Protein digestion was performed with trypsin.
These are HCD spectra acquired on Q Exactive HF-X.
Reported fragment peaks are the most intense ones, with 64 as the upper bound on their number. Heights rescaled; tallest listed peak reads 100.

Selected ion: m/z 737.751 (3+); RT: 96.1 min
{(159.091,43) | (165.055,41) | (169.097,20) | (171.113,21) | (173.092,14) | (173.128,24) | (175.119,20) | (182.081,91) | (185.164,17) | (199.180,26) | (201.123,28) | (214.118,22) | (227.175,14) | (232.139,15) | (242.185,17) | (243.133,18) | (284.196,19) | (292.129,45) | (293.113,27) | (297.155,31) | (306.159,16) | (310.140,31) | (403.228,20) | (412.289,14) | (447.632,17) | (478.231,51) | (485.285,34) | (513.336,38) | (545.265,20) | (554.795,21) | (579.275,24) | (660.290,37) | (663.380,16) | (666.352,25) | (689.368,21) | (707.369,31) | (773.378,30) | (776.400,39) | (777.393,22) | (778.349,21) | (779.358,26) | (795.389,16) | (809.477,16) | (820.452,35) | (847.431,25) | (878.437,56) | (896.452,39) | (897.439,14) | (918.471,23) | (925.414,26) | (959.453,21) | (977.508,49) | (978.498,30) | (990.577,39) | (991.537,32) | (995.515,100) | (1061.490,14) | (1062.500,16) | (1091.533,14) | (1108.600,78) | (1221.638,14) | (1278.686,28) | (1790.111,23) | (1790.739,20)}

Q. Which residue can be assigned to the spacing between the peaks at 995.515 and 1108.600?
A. Spacing 113.085 -> leucine or isoleucine (L/I), residue mass 113.084.

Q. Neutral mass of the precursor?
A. Neutral mass: 2210.231 Da; formula: (m/z − 1.00728) × 3.

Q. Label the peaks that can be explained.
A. 182.081 [y1+ +Y] | 310.140 [y2+ +Q] | 478.231 [y4+ +PA] | 579.275 [y5+ +T] | 707.369 [y6+ +K] | 820.452 [y7+ +L] | 990.577 [y9+ +GL] | 666.352 [b7+] | 795.389 [b8+ +E] | 896.452 [b9+ +T] | 995.515 [b10+ +V] | 1108.600 [b11+ +I] | 554.795 [b11++] | 1278.686 [b13+ +LG] | 292.129 [y2-H2O+] | 293.113 [y2-NH3+] | 689.368 [y6-H2O+] | 777.393 [b8-H2O+] | 878.437 [b9-H2O+] | 977.508 [b10-H2O+] | 169.097 [int(PA)] | 171.113 [int(LG)] | 173.128 [int(LS-CO)] | 199.180 [int(IL-CO)] | 201.123 [int(LS)] | 227.175 [int(IL)] | 242.185 [int(LK)] | 243.133 [int(LE)] | 284.196 [int(ILG)] | 297.155 [int(PAQ)] | 412.289 [int(GLLK)]

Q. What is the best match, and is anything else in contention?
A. SALSGHLETVILGLLKTPAQY (confidence 98%)

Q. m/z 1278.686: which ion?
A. That's b13+ at m/z 1278.686, in other words the first 13 residues (SALSGHLETVILG), charge 1+.

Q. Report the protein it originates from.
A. Annexin A2 (ANXA2, P07355), residues 89 to 109; number of other genes with the same peptide: 1.